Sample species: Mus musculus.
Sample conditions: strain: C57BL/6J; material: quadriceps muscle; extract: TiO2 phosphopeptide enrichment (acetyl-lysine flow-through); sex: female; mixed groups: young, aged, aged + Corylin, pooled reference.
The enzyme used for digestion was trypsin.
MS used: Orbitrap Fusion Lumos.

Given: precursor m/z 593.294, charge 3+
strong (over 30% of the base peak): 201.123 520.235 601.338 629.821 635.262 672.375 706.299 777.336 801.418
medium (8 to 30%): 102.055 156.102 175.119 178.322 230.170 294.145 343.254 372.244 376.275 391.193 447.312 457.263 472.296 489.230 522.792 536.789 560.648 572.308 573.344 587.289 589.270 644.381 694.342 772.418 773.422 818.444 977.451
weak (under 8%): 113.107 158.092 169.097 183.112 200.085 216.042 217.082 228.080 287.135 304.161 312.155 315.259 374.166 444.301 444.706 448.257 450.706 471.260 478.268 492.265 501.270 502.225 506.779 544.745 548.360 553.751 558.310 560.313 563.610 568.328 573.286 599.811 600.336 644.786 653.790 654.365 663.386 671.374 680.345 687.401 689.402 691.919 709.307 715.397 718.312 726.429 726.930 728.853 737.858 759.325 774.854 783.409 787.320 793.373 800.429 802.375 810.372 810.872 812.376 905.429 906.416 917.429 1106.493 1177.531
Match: [TMT6plex]-LEEAEK[Lactyl]AADESER 75%
Measured neutral mass: 1776.860 Da
Annotated peaks: immonium E (102.055), y(1)-17 (158.092), y(1) (175.119), internal ES (217.082), intact tag (230.170), y(2)-17 (287.135), y(2) (304.161), a(1) (315.259), b(1) (343.254), y(3)-17 (374.166), y(3) (391.193), a(2) (444.301), b(2) (472.296), y(8)^2+ (489.230), b(6)-18^2+ (492.265), b(6)^2+ (501.270), y(4)-18 (502.225), y(4) (520.235), b(7)^2+ (536.789), y(9)-18^2+ (544.745), y(9)^2+ (553.751), b(8)^2+ (572.308), a(3) (573.344), parent-18^3+ (587.289), y(10)^2+ (589.270), b(3) (601.338), b(9)^2+ (629.821), y(5) (635.262), a(4) (644.381), y(11)-18^2+ (644.786), y(11)^2+ (653.790), b(4)-18 (654.365), b(4) (672.375), b(10)^2+ (694.342), y(6) (706.299), y(12)-18^2+ (709.307), y(12)^2+ (718.312), b(11)-18^2+ (728.853), b(11)^2+ (737.858), y(7)-18 (759.325), a(5) (773.422), y(7) (777.336), b(5)-18 (783.409), b(12)-18^2+ (793.373), b(5) (801.418), b(12)^2+ (802.375), y(8) (977.451), y(9) (1106.493), y(10) (1177.531)